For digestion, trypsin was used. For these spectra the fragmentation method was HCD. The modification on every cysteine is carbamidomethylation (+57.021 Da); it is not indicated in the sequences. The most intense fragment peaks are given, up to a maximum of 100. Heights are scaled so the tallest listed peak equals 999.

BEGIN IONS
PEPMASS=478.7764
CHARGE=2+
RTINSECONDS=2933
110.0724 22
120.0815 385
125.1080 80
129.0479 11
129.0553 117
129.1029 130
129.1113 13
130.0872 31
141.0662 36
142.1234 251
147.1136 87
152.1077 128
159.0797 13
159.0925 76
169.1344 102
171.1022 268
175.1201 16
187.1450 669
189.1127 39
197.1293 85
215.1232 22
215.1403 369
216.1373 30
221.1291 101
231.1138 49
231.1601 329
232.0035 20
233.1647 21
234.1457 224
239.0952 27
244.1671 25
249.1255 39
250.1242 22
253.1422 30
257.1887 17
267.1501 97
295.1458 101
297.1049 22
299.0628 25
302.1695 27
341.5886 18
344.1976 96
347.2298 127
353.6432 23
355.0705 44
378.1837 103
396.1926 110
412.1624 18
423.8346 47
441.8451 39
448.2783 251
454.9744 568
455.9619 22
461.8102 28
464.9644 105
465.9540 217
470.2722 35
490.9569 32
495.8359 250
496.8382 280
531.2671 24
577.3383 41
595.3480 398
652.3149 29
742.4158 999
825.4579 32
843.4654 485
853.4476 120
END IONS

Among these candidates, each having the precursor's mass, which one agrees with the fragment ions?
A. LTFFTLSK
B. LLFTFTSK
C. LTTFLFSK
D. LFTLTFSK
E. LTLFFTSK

Pick A, LTFFTLSK.

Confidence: 99%
Ions assigned:
742.4158 y6+
187.1450 a2+
843.4654 y7+
595.3480 y5+
120.0815 immonium F
215.1403 b2+
448.2783 y4+
234.1457 y2+
129.1029 y1-H2O+
347.2298 y3+
396.1926 internal TFF
378.1837 internal TFF-H2O
295.1458 internal FF
221.1291 internal TF-CO
267.1501 internal FF-CO
344.1976 b3-H2O+
147.1136 y1+
197.1293 b2-H2O+
231.1138 internal TF-H2O
577.3383 y5-H2O+
249.1255 internal TF
825.4579 y7-H2O+
130.0872 y1-NH3+
216.1373 y2-H2O+